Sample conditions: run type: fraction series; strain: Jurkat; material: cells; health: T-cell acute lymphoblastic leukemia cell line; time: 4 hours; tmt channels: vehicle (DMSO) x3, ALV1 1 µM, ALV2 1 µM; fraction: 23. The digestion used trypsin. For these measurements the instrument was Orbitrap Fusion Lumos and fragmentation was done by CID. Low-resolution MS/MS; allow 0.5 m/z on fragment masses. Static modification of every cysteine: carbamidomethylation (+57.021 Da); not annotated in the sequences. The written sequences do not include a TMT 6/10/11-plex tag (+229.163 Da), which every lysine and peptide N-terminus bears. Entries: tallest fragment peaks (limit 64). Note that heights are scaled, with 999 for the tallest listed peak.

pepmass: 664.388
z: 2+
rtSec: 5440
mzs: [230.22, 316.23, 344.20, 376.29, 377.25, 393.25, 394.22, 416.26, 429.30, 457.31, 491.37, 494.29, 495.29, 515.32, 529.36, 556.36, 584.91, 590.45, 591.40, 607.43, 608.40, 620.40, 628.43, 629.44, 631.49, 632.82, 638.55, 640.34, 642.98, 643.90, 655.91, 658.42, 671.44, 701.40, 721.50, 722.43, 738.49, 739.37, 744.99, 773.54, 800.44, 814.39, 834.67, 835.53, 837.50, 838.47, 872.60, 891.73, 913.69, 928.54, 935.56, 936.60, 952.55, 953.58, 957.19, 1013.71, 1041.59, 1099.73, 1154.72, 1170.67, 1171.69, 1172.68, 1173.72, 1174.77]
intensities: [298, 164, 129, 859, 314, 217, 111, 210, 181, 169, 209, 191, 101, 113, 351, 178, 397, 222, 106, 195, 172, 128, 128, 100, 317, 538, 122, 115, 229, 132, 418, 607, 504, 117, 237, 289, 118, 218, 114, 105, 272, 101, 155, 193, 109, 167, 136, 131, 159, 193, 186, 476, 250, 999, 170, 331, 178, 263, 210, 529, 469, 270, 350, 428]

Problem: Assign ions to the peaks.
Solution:
- y1, 376.29
- y2, 491.37
- y3, 590.45
- y4, 721.50
- y5, 834.67
- y6, 935.56
- b1, 393.25
- b2, 494.29
- b3, 607.43
- b4, 738.49
- b5, 837.50
- b6, 952.55
- y1 13C, 377.25
- y3 13C, 591.40

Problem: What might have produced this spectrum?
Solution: YTIMVDK (99%)

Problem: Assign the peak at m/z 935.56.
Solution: The m/z 935.56 peak is y6, meaning the last 6 residues (TIMVDK), charge 1+.

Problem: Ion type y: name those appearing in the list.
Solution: y1, y2, y3, y4, y5 and y6.